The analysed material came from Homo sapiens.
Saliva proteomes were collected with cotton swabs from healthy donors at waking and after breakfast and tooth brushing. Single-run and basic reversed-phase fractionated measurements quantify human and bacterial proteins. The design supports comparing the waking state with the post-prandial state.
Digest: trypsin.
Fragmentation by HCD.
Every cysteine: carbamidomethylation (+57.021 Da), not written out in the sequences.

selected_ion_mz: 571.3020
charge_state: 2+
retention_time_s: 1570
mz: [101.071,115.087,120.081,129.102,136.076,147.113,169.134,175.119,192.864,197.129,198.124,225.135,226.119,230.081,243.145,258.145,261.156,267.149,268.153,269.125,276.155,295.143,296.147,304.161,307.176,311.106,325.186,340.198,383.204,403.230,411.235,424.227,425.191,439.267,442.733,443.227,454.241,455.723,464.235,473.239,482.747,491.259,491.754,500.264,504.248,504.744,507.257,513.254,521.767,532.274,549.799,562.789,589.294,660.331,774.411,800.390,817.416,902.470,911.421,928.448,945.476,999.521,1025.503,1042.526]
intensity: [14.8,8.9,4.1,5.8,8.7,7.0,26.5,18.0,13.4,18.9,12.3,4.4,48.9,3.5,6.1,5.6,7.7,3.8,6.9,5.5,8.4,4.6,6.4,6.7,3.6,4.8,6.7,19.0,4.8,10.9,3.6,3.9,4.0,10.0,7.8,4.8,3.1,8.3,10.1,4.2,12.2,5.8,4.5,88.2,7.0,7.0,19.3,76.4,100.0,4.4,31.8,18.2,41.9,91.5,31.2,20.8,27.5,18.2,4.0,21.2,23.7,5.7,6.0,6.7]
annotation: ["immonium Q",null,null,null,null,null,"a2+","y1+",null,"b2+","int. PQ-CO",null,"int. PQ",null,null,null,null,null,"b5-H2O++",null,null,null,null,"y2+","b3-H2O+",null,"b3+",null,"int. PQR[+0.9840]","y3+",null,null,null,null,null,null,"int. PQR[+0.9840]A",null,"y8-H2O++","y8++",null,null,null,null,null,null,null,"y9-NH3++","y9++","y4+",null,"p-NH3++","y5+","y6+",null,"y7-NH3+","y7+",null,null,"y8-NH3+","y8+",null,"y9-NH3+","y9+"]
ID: VPQR[+0.9840]AGEVER [almost certain]
Mods: citrullination on R4; Monoisotopic mass: 1140.5887 Da; Precursor error: +0.6 ppm; Intensity explained: 61%; From protein: Plectin (PLEC, Q15149); Residues: 568-577; Organism: Homo sapiens; Measured neutral mass: 1140.589 Da